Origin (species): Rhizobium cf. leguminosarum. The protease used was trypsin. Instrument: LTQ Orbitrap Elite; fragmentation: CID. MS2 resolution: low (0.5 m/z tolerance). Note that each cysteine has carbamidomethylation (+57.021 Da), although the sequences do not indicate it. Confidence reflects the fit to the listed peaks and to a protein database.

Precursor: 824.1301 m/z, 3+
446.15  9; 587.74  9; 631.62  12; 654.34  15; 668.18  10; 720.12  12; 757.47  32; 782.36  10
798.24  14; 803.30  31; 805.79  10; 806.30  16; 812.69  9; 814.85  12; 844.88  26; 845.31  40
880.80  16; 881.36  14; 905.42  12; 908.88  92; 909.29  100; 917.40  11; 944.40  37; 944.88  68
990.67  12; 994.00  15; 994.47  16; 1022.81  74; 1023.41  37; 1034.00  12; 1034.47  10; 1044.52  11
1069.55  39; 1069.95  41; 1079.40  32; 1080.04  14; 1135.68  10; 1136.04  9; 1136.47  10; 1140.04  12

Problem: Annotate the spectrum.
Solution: 917.40 = y8, 631.62 = y11^2, 845.31 = y15^2, 880.80 = y16^2, 909.29 = y17^2, 944.88 = y18^2, 994.47 = y19^2, 1022.81 = y20^2, 1079.40 = y21^2, 720.12 = y21^3, 1135.68 = y22^2, 757.47 = y22^3, 654.34 = b7, 782.36 = b9, 1069.95 = b21^2, 587.74 = y10^2 or y16^3

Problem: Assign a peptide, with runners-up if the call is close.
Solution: {"SIIIGVAGAGQEISTRPFQLVTGR": 0.99}